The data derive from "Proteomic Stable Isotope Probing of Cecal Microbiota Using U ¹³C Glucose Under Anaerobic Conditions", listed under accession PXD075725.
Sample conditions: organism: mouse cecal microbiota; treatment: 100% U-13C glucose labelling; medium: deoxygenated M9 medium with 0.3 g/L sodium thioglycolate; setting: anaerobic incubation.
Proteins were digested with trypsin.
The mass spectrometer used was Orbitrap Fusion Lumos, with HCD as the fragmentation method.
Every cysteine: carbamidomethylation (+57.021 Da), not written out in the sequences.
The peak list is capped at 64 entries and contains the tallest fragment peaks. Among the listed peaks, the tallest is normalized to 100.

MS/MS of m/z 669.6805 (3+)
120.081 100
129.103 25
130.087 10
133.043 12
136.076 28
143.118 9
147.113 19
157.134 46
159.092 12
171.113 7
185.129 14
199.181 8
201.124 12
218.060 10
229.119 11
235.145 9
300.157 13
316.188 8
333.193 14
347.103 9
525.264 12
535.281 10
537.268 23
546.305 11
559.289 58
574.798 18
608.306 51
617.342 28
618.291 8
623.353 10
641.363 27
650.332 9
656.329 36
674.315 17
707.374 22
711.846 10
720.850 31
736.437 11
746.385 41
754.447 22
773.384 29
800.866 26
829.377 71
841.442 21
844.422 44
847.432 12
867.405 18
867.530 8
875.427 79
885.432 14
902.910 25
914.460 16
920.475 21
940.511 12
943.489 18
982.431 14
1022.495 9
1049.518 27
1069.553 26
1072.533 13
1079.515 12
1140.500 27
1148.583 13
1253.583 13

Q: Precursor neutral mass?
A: It comes to 2006.020 Da, via (m/z − 1.00728) × 3.

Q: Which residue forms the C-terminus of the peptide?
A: Lysine (K)

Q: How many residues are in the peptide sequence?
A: Number of residues: 19.

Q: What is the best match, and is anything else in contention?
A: EKGVNLILGTDCVAGDAFK (99%)

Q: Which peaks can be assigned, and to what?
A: y1 147.113, y5 537.268, y6 608.306, y7 707.374, y8 867.405, y9 982.431, y11 1140.500, y12 1253.583, b6 641.363, b7 754.447, b8 867.530, y1-H2O 129.103, y1-NH3 130.087, y12-H2O^2 618.291, b6-H2O 623.353, b7-H2O 736.437, imm(F) 120.081, imm(C(cam)) 133.043

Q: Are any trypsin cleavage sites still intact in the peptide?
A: Total missed: 1 (after K2).

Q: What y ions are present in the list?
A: y1, y5, y6, y7, y8, y9, y11 and y12.

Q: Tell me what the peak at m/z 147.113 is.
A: m/z 147.113 represents y1, namely the last residue (K), charge 1+.

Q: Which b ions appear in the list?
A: b6, b7 and b8.